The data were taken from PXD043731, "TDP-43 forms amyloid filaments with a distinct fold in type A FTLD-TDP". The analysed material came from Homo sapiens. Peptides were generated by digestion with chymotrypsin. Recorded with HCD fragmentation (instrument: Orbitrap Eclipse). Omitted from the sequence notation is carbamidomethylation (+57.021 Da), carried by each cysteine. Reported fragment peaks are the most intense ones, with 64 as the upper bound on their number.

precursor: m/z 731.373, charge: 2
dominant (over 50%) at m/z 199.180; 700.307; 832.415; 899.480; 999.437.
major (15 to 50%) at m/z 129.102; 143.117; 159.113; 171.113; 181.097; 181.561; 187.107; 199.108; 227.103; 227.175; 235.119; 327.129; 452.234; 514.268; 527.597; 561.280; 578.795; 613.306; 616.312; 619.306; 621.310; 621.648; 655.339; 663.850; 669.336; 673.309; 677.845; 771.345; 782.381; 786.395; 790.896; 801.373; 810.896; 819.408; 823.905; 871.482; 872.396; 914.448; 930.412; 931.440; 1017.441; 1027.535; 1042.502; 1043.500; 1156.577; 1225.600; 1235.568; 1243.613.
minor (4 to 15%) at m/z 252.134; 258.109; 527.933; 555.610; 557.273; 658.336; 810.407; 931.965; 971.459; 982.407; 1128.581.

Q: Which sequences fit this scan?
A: LIDCRQIQESVT
Reliability: high

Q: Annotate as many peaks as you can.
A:
  199.180 a2
  227.175 b2
  514.268 b8++
  578.795 b9++
  613.306 b10-H2O++
  658.336 b5
  786.395 b6
  871.482 a7
  899.480 b7
  1027.535 b8
  1128.581 a9
  1156.577 b9
  1225.600 b10-H2O
  1235.568 y10
  1243.613 b10

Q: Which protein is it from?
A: Ankyrin-2 (ANK2, Q01484), residues 1301 to 1312.

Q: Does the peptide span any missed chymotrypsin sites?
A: The sequence shows 1: after L1.